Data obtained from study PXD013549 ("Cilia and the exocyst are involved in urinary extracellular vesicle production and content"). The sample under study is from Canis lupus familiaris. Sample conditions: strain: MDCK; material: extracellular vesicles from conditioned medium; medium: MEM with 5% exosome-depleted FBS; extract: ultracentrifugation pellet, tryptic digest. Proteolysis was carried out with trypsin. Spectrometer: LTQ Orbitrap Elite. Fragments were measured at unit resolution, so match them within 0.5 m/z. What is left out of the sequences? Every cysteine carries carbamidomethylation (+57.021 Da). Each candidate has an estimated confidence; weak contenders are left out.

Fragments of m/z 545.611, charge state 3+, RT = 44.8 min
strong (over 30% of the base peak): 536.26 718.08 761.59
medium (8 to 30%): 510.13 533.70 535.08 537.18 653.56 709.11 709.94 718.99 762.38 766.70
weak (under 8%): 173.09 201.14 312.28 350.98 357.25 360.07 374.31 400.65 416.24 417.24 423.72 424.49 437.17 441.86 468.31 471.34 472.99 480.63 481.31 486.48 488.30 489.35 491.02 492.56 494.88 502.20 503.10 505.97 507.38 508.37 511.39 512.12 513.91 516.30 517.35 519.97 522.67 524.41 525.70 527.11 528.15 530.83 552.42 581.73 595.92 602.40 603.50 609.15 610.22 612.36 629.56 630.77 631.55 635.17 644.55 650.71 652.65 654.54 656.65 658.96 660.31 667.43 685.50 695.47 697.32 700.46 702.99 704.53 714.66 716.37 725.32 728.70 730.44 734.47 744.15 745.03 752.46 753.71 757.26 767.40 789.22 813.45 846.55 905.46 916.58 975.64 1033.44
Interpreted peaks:
* 374.31 = y(3)
* 489.35 = y(4)
* 602.40 = y(5)
* 846.55 = y(7)
* 653.56 = y(11)(2+)
* 718.08 = y(12)(2+)
* 761.59 = y(13)(2+)
* 201.14 = b(2)
* 417.24 = b(4)
* 660.31 = b(6)
* 1033.44 = b(9)
* 709.11 = y(12)-18(2+)
* 603.50 = y(5) iso1
Candidates:
1. LSESDKEDELDKVK - secure, 99%
Mods: none
Monoisotopic mass: 1633.8047 Da
Explained intensity: 40%
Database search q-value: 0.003